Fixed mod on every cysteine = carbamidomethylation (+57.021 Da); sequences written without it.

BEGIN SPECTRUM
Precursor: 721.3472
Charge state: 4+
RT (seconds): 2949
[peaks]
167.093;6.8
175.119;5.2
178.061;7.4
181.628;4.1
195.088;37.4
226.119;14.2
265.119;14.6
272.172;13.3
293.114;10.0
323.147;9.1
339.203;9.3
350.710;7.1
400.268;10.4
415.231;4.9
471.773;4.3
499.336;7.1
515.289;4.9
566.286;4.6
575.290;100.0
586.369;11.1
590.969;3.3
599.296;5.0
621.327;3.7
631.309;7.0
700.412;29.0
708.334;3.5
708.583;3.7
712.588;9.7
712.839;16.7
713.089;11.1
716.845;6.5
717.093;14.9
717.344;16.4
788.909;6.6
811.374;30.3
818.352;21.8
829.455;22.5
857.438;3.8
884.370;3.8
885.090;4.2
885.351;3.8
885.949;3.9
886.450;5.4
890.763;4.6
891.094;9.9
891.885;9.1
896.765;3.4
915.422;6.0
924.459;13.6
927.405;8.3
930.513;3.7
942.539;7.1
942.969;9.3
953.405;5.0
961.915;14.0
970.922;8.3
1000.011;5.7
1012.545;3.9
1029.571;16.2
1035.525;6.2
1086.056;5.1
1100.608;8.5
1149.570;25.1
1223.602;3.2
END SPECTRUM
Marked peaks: 167.093 -> a2 | 175.119 -> y1 | 195.088 -> b2 | 272.172 -> y2 | 323.147 -> b3 | 350.710 -> y6^2 | 400.268 -> y3 | 415.231 -> y7^2 | 471.773 -> y8^2 | 499.336 -> y4 | 515.289 -> y9^2 | 586.369 -> y5 | 590.969 -> y16^3 | 700.412 -> y6 | 716.845 -> precursor-18^4 | 717.093 -> precursor-17^4 | 717.344 -> precursor-17^4 13C | 788.909 -> y14^2 | 818.352 -> b16^2 | 829.455 -> y7 | 857.438 -> y15^2 | 884.370 -> b9 | 885.949 -> y16^2 | 886.450 -> y16^2 13C | 891.885 -> b17^2 | 896.765 -> y25^3 | 927.405 -> b18^2 | 942.539 -> y8 | 961.915 -> b19-18^2 | 970.922 -> b19^2 | 1000.011 -> y18^2 | 1012.545 -> y9-17 | 1029.571 -> y9 | 1035.525 -> y19^2 | 1086.056 -> y20^2 | 1100.608 -> y10 | 1223.602 -> y23^2
Possible identities:
#1 GHQNGSMTAIN[+0.9840]GHTNNFASLENSVKPR - more likely than not
Measured neutral mass: 2881.360 Da

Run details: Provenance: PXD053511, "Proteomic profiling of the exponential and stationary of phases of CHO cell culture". The sample was sourced from Cricetulus griseus. The sample: strain: CHO-K1GS (non-antibody producing); material: cell pellet; medium: CD FortiCHO with 4 mM L-glutamine; treatment: cycloheximide before harvest; dose: 100 µg/ml for 5 min; time: 96 h (exponential phase). Digestion enzyme: trypsin. Instrument = Orbitrap Eclipse; fragmentation = HCD.